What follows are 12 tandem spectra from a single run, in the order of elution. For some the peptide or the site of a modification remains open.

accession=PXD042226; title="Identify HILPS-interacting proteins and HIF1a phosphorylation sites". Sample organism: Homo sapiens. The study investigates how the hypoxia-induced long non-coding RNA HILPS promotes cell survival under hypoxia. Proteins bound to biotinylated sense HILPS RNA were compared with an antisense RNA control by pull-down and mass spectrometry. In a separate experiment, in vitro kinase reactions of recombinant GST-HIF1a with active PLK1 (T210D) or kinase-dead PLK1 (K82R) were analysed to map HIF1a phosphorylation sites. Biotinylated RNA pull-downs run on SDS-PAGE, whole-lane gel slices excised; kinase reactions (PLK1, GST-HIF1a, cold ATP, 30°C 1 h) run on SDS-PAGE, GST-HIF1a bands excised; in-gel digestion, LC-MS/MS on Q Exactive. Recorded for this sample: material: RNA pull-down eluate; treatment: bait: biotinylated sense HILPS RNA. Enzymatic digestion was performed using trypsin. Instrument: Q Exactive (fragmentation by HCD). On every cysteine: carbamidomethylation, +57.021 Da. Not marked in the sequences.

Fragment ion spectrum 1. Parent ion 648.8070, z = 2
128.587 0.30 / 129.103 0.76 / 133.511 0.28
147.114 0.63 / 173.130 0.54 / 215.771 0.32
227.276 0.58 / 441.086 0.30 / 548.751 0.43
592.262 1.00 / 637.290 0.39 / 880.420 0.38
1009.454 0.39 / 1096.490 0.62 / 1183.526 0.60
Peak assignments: 147.114: y1+, 637.290: y5+, 880.420: y7+, 1009.454: y8+, 1096.490: y9+, 548.751: y9++, 1183.526: y10+, 592.262: y10++, 129.103: y1-H2O+, 173.130: a2+
Best candidate: LSSEDKETMEK
How sure: 0.98
PTMs: none | Molecular formula: C52H89N13O23S | Mass error: +6.1 ppm | Explained intensity: 76% | Organism: Homo sapiens | Precursor neutral mass: 1295.599 Da

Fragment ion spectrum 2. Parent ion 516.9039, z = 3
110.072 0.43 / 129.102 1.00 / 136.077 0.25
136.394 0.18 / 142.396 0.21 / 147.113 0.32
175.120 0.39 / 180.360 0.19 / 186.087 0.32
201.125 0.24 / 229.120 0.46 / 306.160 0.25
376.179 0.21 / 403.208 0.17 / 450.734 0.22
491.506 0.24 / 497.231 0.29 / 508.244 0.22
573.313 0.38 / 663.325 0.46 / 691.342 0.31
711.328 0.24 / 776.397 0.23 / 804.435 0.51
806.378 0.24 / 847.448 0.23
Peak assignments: none made
Best candidate: none found
Precursor neutral mass: 1547.690 Da

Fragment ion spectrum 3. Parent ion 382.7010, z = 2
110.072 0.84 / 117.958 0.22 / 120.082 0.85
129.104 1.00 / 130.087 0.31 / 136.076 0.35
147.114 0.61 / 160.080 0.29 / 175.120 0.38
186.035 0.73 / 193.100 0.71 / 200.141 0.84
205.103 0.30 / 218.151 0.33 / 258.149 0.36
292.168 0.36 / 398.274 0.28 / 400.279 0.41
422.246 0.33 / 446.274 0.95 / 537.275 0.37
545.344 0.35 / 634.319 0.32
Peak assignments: none made
Best candidate: no peptide assigned
Precursor neutral mass: 763.387 Da

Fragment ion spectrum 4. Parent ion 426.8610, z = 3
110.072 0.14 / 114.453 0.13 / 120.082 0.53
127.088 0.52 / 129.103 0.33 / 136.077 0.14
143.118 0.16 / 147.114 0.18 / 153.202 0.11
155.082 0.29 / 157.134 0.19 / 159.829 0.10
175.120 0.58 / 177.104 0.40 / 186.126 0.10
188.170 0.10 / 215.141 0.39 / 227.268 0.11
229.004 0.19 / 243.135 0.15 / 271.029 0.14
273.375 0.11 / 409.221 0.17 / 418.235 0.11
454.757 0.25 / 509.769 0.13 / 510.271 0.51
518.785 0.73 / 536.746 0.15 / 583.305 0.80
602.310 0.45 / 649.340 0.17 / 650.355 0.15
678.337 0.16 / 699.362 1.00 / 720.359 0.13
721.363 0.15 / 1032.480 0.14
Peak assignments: none made
Best candidate: none found
Precursor neutral mass: 1277.561 Da

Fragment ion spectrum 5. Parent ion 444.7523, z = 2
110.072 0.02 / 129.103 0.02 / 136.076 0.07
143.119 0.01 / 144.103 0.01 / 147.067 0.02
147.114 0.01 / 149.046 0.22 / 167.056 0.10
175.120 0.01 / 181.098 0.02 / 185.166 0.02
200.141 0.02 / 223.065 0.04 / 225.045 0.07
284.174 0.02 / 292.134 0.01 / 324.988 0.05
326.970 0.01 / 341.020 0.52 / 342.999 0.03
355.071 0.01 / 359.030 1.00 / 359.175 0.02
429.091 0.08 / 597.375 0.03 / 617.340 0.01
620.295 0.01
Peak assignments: none made
Best candidate: unknown
Precursor neutral mass: 887.490 Da

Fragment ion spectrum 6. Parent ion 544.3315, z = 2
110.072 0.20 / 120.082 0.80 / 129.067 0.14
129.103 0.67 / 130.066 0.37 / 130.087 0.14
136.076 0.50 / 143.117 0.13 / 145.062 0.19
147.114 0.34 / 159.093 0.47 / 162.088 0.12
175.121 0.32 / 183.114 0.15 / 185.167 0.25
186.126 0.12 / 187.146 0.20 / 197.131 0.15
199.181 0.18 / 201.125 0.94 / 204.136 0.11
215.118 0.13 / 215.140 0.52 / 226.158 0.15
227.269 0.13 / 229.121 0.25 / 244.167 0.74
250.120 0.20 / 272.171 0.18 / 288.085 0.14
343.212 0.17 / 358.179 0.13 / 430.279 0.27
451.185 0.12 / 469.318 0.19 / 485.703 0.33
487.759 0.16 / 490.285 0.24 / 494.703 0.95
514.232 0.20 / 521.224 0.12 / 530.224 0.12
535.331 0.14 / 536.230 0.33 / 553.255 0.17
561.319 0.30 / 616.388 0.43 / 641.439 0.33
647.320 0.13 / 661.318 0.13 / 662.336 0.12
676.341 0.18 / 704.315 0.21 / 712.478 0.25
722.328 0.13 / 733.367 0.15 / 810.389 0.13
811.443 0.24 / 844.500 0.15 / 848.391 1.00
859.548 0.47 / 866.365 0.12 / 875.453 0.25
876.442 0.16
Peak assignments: 147.114: y1+, 244.167: y2+, 641.439: y6+, 712.478: y7+, 859.548: y8+, 430.279: y8++, 229.121: b2+, 844.500: b8+, 129.103: y1-H2O+, 130.087: y1-NH3+, 226.158: y2-H2O+, 358.179: b3-H2O+, 201.125: a2+, 535.331: precursor-H2O++, 120.082: imm. F
Best candidate: EVFAGKIVPK
How sure: 0.75
Precursor neutral mass: 1086.648 Da

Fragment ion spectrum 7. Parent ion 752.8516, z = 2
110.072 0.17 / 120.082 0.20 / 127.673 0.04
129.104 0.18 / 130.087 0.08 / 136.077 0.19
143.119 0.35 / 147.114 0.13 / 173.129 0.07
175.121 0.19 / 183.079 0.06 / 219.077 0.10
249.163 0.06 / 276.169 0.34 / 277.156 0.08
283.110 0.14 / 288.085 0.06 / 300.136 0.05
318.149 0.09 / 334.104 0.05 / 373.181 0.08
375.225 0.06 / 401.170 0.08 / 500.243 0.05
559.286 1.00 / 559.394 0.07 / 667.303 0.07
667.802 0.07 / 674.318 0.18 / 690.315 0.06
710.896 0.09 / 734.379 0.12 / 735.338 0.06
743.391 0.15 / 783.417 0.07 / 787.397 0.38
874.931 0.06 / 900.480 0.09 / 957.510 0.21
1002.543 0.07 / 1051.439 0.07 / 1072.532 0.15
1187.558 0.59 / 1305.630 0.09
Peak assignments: none made
Best candidate: not identified
Precursor neutral mass: 1503.689 Da

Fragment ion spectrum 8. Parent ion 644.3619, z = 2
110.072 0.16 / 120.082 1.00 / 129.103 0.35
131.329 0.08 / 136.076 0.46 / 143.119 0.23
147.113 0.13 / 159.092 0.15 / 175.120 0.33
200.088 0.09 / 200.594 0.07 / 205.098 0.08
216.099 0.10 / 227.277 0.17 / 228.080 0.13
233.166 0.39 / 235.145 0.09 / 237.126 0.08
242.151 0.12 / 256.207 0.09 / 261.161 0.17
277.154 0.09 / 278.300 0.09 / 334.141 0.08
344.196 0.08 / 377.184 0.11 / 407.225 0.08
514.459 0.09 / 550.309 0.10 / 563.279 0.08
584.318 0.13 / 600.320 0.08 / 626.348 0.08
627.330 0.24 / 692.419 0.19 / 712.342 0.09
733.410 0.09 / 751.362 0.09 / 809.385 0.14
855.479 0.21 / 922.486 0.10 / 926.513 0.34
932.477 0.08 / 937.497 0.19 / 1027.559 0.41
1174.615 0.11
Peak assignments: 175.120: y1+, 692.419: y5+, 855.479: y6+, 926.513: y7+, 1027.559: y8+, 1174.615: y9+, 261.161: b2+, 344.196: b3-H2O+, 233.166: a2+, 242.151: LQ internal, 277.154: YL internal, 120.082: imm. F, 136.076: imm. Y
Best candidate: LFTAYLQLYR
How sure: 0.95
PTMs: none | Molecular formula: C63H94N14O15 | Mass error: +5.4 ppm | Explained intensity: 50% | Organism: Homo sapiens | Precursor neutral mass: 1286.709 Da

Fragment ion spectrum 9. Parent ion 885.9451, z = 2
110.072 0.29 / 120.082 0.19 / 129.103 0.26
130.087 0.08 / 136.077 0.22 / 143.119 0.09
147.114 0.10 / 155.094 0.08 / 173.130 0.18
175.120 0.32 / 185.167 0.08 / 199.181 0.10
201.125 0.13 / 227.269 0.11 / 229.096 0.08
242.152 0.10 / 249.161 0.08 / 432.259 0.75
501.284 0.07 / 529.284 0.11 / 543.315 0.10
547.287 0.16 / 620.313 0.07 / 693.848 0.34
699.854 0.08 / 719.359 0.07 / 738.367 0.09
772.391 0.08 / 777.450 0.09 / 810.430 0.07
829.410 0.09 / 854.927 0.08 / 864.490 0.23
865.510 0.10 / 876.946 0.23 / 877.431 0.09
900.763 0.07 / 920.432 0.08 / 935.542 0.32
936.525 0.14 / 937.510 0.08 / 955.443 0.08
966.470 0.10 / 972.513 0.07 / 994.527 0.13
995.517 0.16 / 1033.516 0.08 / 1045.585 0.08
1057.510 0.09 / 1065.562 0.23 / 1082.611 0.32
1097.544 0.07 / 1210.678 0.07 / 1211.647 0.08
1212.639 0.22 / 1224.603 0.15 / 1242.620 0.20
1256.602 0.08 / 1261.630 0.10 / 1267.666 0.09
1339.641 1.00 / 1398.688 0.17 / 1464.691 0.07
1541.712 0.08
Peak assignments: 147.114: y1+, 543.315: y5+, 920.432: y8+, 1033.516: y9+, 1261.630: y11+, 1398.688: y12+, 699.854: y12++, 242.152: b3+, 738.367: b7+, 966.470: b9+, 129.103: y1-H2O+, 130.087: y1-NH3+, 876.946: precursor-H2O++, 877.431: precursor-NH3++, 110.072: imm. H
Best candidate: AAVMHDILDMMPEGIK
How sure: 0.85
PTMs: none | Molecular formula: C76H127N19O23S3 | Mass error: +13.7 ppm | Explained intensity: 20% | Organism: Homo sapiens | Precursor neutral mass: 1769.876 Da

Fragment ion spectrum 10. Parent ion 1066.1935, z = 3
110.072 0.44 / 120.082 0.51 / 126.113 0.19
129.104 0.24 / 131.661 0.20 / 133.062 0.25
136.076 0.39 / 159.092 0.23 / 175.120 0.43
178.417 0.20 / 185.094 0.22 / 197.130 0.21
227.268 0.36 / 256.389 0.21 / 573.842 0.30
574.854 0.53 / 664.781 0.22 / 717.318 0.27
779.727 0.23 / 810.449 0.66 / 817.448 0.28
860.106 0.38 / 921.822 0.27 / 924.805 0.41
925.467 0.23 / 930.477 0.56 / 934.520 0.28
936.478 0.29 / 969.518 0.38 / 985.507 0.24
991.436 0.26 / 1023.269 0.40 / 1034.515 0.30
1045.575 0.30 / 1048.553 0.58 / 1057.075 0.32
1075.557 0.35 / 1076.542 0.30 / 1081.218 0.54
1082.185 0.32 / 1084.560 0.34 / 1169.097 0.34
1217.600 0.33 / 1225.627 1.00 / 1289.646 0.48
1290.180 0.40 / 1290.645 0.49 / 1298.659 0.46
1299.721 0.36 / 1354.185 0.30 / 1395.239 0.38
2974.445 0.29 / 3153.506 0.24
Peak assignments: none made
Best candidate: no reliable match
Precursor neutral mass: 3195.559 Da

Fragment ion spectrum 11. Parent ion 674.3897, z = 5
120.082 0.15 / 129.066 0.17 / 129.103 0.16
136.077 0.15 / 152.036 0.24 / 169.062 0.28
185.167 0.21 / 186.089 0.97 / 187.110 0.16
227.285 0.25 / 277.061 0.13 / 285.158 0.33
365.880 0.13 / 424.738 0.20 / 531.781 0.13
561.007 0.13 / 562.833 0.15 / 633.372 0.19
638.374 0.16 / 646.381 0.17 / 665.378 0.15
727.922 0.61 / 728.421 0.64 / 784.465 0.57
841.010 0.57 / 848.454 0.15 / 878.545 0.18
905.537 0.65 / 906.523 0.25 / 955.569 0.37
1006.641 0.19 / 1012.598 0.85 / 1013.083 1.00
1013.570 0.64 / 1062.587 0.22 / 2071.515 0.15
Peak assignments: 878.545: y7+, 1006.641: y8+, 646.381: y11++, 727.922: y12++, 784.465: y13++, 841.010: y14++, 561.007: y14+++, 905.537: y15++, 186.089: b2+, 285.158: b3+, 169.062: b2-NH3+, 1012.598: b10-H2O+, 1013.570: b10-NH3+, 633.372: PAHTLL internal, 136.077: imm. Y, 728.421: y12++ 13C
Best candidate: GQVLPAHTLLNTVDVELIYEGVKYVLKVTR
How sure: 0.90
PTMs: none | Molecular formula: C155H255N39O44 | Mass error: +6.1 ppm | Explained intensity: 61% | Organism: Homo sapiens | Precursor neutral mass: 3366.912 Da

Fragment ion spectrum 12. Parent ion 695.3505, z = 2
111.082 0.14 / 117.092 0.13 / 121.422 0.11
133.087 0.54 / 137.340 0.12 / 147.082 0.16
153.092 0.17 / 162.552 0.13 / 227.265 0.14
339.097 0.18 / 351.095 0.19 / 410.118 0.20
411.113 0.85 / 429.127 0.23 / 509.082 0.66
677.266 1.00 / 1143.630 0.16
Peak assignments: none made
Best candidate: not identified
Precursor neutral mass: 1388.686 Da